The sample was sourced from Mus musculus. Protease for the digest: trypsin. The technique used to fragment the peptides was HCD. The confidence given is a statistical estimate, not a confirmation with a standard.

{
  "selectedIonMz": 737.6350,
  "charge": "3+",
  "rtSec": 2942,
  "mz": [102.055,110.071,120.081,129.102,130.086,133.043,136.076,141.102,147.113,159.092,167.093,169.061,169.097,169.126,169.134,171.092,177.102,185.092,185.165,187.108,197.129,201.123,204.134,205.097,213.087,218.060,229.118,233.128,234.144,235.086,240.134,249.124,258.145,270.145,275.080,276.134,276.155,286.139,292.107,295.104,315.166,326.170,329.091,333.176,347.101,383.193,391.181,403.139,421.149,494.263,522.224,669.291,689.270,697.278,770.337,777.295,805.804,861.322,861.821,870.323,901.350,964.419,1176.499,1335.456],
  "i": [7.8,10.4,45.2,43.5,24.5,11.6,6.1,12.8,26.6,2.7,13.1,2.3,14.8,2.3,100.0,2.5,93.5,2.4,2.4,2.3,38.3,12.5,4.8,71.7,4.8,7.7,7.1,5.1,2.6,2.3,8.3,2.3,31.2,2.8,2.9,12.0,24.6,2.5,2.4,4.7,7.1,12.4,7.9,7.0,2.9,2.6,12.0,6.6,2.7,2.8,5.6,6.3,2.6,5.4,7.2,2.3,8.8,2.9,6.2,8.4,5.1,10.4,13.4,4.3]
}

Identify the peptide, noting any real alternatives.
GFAPVEGC(+57.02)GC(+57.02)PDH(+57.02)TFMDEK [90%]

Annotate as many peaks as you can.
imm(E) (102.055); imm(H) (110.071); imm(F) (120.081); y1-H2O (129.102); y1-NH3 (130.086); imm(C(cam)) (133.043); internal AP-CO (141.102); y1 (147.113); internal AP (169.097); internal PV-CO (169.134); a2 (177.102); internal PD-CO (185.092); internal PV (197.129); internal VE-CO (201.123); b2 (205.097); internal PD (213.087); internal GC(+57.02) (218.060); internal VE (229.118); internal TF (249.124); y2-H2O (258.145); internal GC(+57.02)G (275.080); b3 (276.134); y2 (276.155); internal VEG (286.139); internal PVE (326.170); internal EGC(+57.02)-H2O (329.091); internal EGC(+57.02) (347.101); internal PVEG (383.193); y3 (391.181); y4 (522.224); y5 (669.291); y11++ (697.278); y6 (770.337); y12++ (777.295); y13++ (805.804); y14-H2O++ (861.322); y14-NH3++ (861.821); y14++ (870.323); y7 (964.419); y9 (1176.499)

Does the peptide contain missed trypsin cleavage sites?
There are none.

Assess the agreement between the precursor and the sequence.
Calc. m/z 737.6362, error -1.6 ppm.

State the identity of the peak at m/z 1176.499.
m/z 1176.499 represents y9, namely the last 9 residues (PDHTFMDEK), charge 1+.

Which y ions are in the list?
y1, y2, y3, y4, y5, y6, y7, y9, y11, y12, y13 and y14.